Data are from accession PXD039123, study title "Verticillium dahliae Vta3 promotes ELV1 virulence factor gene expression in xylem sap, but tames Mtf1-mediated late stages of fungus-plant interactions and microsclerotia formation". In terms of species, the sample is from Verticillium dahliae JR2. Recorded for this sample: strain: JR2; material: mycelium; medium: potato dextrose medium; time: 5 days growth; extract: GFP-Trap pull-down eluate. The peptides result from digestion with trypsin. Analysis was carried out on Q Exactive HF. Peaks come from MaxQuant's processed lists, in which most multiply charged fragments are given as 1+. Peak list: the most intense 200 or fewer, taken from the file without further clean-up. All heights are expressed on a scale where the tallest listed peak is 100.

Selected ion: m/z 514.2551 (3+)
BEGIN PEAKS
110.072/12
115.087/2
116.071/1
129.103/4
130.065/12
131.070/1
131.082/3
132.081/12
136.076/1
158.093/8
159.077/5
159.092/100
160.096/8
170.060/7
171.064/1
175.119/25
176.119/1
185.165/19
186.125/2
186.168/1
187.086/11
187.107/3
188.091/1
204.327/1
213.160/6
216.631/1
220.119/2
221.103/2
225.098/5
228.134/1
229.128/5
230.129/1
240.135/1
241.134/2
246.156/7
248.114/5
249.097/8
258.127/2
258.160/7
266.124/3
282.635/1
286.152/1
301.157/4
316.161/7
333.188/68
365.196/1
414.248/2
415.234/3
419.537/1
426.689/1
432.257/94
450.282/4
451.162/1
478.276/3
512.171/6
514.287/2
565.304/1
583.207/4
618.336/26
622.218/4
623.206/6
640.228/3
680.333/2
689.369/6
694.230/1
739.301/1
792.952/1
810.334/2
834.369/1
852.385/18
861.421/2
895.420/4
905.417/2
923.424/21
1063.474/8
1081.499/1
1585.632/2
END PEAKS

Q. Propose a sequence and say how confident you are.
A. IVQHSN[+0.9840]GDAWVSAR, probability 99%

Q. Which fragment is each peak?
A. 110.072 [imm. H], 131.082 [internal SA-CO], 158.093 [y_1-NH3], 159.077 [internal SA], 159.092 [imm. W], 160.096 [imm. W+i], 175.119 [y_1], 185.165 [a_2], 186.168 [a_2+i], 187.107 [internal VS], 213.160 [b_2], 216.631 [y_4^2], 225.098 [internal HS], 228.134 [internal VQ], 229.128 [y_2-NH3], 230.129 [y_2-NH3+i], 246.156 [y_2], 258.160 [internal WV-CO], 266.124 [internal QH], 286.152 [internal WV], 301.157 [y_5-NH3^2], 316.161 [y_3-NH3], 333.188 [y_3], 414.248 [y_4-H2O], 415.234 [y_4-NH3], 426.689 [b_8^2], 432.257 [y_4], 450.282 [a_4], 478.276 [b_4], 565.304 [b_5], 618.336 [y_5], 680.333 [b_6], 689.369 [y_6], 834.369 [b_8-H2O], 852.385 [b_8], 861.421 [y_8], 895.420 [a_9], 905.417 [b_9-H2O], 923.424 [b_9], 1063.474 [y_10]